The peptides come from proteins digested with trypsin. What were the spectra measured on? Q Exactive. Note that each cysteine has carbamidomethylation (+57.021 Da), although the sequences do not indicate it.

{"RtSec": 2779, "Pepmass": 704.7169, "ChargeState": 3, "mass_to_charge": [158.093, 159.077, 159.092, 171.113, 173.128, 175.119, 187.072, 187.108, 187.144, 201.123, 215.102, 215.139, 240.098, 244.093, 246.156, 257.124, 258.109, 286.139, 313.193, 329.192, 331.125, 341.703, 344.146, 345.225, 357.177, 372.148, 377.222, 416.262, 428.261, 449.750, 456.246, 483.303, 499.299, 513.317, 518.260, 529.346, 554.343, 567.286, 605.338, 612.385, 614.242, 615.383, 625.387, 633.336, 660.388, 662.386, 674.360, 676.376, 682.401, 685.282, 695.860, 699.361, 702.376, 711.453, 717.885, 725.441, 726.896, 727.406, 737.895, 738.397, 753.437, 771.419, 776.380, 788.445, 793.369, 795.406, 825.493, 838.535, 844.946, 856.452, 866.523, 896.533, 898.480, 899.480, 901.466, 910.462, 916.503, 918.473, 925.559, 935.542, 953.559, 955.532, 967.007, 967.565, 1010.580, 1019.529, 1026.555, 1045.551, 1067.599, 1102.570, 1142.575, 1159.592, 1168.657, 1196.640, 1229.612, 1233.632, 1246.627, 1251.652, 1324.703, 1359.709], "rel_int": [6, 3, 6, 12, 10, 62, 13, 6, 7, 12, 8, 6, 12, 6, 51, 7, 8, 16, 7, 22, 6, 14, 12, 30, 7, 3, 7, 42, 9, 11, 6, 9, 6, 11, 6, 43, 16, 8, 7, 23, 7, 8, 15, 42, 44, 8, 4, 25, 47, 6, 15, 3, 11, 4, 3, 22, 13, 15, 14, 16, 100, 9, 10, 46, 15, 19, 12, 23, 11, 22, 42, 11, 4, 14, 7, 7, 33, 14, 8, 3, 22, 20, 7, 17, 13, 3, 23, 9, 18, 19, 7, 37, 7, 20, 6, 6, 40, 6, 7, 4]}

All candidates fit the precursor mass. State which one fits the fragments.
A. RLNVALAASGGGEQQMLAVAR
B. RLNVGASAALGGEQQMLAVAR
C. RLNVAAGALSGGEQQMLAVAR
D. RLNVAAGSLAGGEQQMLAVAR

RLNVAAGALSGGEQQMLAVAR, candidate C.

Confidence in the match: 99%
Explained peaks: 158.093 -> y1-NH3+, 159.077 -> int(GE-CO), 171.113 -> int(VA), 173.128 -> int(LS-CO), 175.119 -> y1+, 187.072 -> int(GE), 201.123 -> int(LS), 240.098 -> int(EQ-H2O), 244.093 -> int(GGE), 246.156 -> y2+, 257.124 -> int(QQ), 258.109 -> int(EQ), 313.193 -> b6++, 331.125 -> int(SGGE), 341.703 -> b7++, 345.225 -> y3+, 377.222 -> b8++, 416.262 -> y4+, 483.303 -> b4+, 529.346 -> y5+, 554.343 -> b5+, 660.388 -> y6+, 682.401 -> b7+, 725.441 -> a8+, 753.437 -> b8+, 771.419 -> y7-NH3+, 788.445 -> y7+, 856.452 -> y18-NH3++, 866.523 -> b9+, 899.480 -> y8-NH3+, 916.503 -> y8+, 925.559 -> a10+, 935.542 -> b10-H2O+, 953.559 -> b10+, 1010.580 -> b11+, 1045.551 -> y9+, 1067.599 -> b12+, 1102.570 -> y10+, 1142.575 -> y11-NH3+, 1159.592 -> y11+, 1196.640 -> b13+, 1246.627 -> y12+, 1324.703 -> b14+, 1359.709 -> y13+